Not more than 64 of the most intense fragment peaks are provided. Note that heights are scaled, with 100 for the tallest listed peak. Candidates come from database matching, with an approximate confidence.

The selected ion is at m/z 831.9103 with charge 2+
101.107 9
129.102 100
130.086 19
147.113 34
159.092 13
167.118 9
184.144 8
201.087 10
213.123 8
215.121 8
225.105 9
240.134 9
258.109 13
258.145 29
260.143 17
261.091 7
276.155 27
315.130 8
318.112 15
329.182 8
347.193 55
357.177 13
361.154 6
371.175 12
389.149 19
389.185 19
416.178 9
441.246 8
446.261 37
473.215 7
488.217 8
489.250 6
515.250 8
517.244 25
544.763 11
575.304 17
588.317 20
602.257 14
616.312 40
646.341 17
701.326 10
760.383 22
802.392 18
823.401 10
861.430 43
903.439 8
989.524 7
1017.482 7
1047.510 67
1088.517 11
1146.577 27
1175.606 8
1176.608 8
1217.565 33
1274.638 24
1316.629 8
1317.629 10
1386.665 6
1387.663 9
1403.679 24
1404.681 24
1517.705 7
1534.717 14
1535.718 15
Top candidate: KMEGAVWTNAEVAEK, very strong
Modified residues: none; Bonds covered: 13 of 14; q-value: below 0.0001; Residues the ladder does not order: G4-A5
Annotation: 147.113 (y1) | 276.155 (y2) | 347.193 (y3) | 446.261 (y4) | 575.304 (y5) | 646.341 (y6) | 760.383 (y7) | 861.430 (y8) | 1047.510 (y9) | 1146.577 (y10) | 1274.638 (y12) | 1403.679 (y13) | 1534.717 (y14) | 260.143 (b2) | 389.185 (b3) | 517.244 (b5) | 616.312 (b6) | 802.392 (b7) | 903.439 (b8) | 1017.482 (b9) | 1088.517 (b10) | 544.763 (b10^2) | 1217.565 (b11) | 1316.629 (b12) | 1387.663 (b13) | 129.102 (y1-18) | 130.086 (y1-17) | 258.145 (y2-18) | 329.182 (y3-18) | 515.250 (y9-18^2) | 1386.665 (y13-17) | 1517.705 (y14-17) | 371.175 (b3-18) | 101.107 (a1) | 489.250 (a5) | 588.317 (a6) | 823.401 (prec-17^2) | 201.087 (AE internal) | 258.109 (EGA internal) | 261.091 (ME internal) | 315.130 (NAE internal) | 318.112 (MEG internal) | 357.177 (EGAV internal) | 389.149 (MEGA internal) | 416.178 (TNAE internal) | 473.215 (WTNA internal) | 159.092 (imm. W) | 1317.629 (b12 13C) | 1404.681 (y13 13C) | 1535.718 (y14 13C)

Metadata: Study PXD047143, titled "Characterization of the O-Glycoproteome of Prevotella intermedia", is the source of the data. The material is from Prevotella intermedia ATCC 25611 = DSM 20706. Sample conditions: strain: ATCC 25611. The protease here was trypsin. Which instrument? Orbitrap Fusion Lumos.